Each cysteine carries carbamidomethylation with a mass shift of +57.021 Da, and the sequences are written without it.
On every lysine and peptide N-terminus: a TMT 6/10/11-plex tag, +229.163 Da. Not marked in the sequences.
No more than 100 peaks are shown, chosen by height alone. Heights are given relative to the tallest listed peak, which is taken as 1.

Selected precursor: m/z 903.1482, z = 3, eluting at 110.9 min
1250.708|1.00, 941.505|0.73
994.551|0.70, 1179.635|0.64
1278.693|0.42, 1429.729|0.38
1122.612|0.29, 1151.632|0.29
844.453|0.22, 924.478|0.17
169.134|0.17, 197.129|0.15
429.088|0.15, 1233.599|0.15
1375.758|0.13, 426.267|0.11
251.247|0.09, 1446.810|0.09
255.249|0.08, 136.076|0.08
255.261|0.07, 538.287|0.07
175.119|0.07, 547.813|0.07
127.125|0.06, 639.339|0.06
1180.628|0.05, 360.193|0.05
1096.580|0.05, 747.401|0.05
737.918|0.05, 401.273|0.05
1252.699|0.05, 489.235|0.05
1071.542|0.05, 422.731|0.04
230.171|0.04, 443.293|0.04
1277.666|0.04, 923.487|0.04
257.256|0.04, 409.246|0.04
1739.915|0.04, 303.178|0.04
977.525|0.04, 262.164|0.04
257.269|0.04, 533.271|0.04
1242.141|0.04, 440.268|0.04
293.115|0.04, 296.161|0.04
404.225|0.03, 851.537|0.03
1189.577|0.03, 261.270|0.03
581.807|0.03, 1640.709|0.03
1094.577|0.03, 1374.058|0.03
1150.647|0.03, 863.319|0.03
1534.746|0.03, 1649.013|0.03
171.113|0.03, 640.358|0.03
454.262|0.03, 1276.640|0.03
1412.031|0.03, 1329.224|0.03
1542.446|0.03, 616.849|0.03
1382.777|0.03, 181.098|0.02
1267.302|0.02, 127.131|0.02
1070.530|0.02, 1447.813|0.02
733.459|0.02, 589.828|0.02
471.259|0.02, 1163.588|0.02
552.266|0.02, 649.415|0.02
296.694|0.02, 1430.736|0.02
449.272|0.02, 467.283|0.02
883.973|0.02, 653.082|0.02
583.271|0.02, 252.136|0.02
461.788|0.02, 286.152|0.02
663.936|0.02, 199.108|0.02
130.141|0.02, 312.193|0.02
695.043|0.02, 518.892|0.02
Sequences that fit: {"GRPPLEDQGVPVYEPPTLETQR": 0.99}
Modifications: only the fixed ones | Share of listed intensity explained: 79% | Backbone bonds with an ion: 15 of 21 | Precursor neutral mass: 2706.423 Da | Residues whose order the peaks leave open: G1-R2, P3-E6, Y13-E14, T17-L18
Fragment matches: 127.125 reporter ion, 127.131 reporter ion, 130.141 reporter ion, 136.076 immonium Y, 169.134 internal VP-CO, 171.113 internal PT-CO, 175.119 y1, 181.098 internal PT-H2O, 197.129 internal VP, 199.108 internal PT, 230.171 intact tag, 262.164 b3-NH3²⁺, 286.152 y2-NH3, 293.115 internal YE, 296.161 internal PPT, 303.178 y2, 312.193 internal PTL, 360.193 internal PVY, 404.225 y3, 409.246 internal PPTL, 422.731 y7²⁺, 426.267 b2-NH3, 440.268 b6²⁺, 443.293 b2, 471.259 y8²⁺, 489.235 internal PVYE, 533.271 y4, 538.287 internal PPTLE, 552.266 internal PPLED, 581.807 b9-NH3²⁺, 583.271 internal PLEDQ, 639.339 internal PPTLET, 733.459 b5-NH3, 737.918 b12²⁺, 747.401 y6, 844.453 y7, 883.973 b14²⁺, 923.487 y8-H2O, 924.478 y8-NH3, 941.505 y8, 977.525 b7-NH3, 994.551 b7, 1122.612 b8, 1151.632 a9, 1179.635 b9, 1233.599 y10, 1250.708 a10, 1278.693 b10, 1375.758 b11, 1429.729 y12, 1430.736 y12+i

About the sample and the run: Material from Cyprinodon variegatus was analysed. Recorded for this sample: run type: fraction series; material: liver; sex: male; TMT mix: 5 ethinyl estradiol 100 ng/L pools and 5 solvent control (DMSO) pools; time: 7 days exposure. Digestion: trypsin. The measurements were made on LTQ Orbitrap Elite.